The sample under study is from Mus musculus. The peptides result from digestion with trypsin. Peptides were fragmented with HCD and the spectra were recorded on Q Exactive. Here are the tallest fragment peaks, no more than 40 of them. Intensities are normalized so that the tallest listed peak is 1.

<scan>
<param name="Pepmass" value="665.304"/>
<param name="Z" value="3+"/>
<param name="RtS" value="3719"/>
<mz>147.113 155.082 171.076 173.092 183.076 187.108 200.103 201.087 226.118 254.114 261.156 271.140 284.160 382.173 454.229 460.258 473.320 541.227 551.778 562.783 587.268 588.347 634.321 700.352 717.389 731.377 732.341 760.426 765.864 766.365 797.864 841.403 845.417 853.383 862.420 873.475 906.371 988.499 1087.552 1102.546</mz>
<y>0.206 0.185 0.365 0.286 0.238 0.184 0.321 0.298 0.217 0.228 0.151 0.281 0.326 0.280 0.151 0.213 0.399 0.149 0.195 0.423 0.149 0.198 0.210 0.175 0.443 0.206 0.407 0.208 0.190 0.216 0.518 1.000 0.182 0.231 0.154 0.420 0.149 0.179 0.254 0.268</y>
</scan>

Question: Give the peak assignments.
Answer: y1 +K 147.113, y4 +LRG 473.320, y5 +D 588.347, y6 +E 717.389, y8 +GV 873.475, y9 +D 988.499, y10 +N 1102.546, y10²⁺ 551.778, y13²⁺ +DM(+15.99)V 732.341, y14²⁺ +M 797.864, b2 +EA 201.087, y2-NH3 187.108, y14-CH4SO²⁺ 765.864, y15-NH3²⁺ 853.383, b2-H2O 183.076, b3-H2O 254.114, b4-H2O 382.173, a2 173.092, int AQ 200.103, int AAQ 271.140, y14-CH4SO²⁺+i 766.365

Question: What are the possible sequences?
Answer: EAAQMDM(+15.99)VNDGVEDLRGK
Confidence: 95%

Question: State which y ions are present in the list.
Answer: y1, y4, y5, y6, y8, y9, y10, y13 and y14.